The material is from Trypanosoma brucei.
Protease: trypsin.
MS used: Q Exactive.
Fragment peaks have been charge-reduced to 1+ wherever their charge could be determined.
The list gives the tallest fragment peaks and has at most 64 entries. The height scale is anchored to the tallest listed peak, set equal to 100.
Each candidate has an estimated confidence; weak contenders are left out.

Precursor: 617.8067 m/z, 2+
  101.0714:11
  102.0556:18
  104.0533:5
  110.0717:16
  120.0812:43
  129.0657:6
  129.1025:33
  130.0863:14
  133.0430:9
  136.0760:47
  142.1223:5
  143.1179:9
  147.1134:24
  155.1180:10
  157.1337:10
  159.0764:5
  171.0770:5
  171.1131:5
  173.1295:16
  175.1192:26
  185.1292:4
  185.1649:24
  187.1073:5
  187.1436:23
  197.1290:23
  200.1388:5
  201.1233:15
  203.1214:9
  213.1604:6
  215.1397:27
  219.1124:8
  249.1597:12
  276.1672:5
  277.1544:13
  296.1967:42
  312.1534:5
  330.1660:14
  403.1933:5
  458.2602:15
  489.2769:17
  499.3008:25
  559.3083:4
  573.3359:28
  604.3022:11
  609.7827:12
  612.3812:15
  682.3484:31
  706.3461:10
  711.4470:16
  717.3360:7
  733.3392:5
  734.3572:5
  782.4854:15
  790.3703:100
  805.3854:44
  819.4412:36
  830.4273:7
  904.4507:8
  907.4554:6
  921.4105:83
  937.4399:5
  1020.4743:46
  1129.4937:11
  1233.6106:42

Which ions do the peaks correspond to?
y1 +R 175.1192, y4 +LSN 489.2769, y5 +D 604.3022, y6 +E 733.3392, y7 +G 790.3703, y8 +M 921.4105, y9 +V 1020.4743, b2 +LT 215.1397, b2-18 197.1290, b3-18 296.1967, a2 187.1436, imm(E) 102.0556, imm(M) 104.0533

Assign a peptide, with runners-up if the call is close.
LTVMGEDLSNR (confident)

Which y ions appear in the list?
y1, y4, y5, y6, y7, y8 and y9.

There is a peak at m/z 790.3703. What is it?
m/z 790.3703 is assigned as y7, that is, the last 7 residues (GEDLSNR), charge 1+.